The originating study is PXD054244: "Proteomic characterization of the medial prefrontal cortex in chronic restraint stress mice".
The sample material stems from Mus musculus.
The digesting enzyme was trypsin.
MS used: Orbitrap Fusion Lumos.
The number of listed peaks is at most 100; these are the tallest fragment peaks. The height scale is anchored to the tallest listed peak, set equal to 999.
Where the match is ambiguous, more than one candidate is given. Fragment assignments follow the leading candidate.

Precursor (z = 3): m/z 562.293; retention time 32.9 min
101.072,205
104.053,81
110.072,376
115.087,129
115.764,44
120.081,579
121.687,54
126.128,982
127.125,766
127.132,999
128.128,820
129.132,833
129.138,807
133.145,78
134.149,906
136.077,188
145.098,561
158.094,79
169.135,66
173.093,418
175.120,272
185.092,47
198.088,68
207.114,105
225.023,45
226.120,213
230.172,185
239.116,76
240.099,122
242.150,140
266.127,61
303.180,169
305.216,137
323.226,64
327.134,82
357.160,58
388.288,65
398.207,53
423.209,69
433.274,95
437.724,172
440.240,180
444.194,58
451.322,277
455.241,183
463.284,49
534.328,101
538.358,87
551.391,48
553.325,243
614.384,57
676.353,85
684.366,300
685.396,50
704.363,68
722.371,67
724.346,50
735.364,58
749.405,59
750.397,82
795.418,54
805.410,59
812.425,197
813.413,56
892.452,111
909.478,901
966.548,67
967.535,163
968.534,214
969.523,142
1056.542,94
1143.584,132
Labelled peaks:
mz,ion
175.120,y1 +R
303.180,y2 +Q
440.240,y3 +H
553.325,y4 +L
684.366,y5 +M
812.425,y6 +Q
909.478,y7 +P
455.241,y7 2+
1056.542,y8 +F
1143.584,y9 +S
173.093,b2 +TA
158.094,y1-NH3
423.209,y3-NH3
398.207,y6-NH3 2+
892.452,y7-NH3
145.098,a2
357.160,int PQM
735.364,int PQMLHQ
101.072,imm Q
104.053,imm M
110.072,imm H
120.081,imm F
Match: TALQQSFPQMLHQR
Confidence: confident, 99%
PTMs: none | Monoisotopic mass: 1683.8515 Da | Matched intensity: 34% | Bonds covered: 10 of 13 | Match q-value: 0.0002 | Protein match: DDB1- and CUL4-associated factor 11 (Dcaf11, Q91VU6) | Precursor neutral mass: 1683.857 Da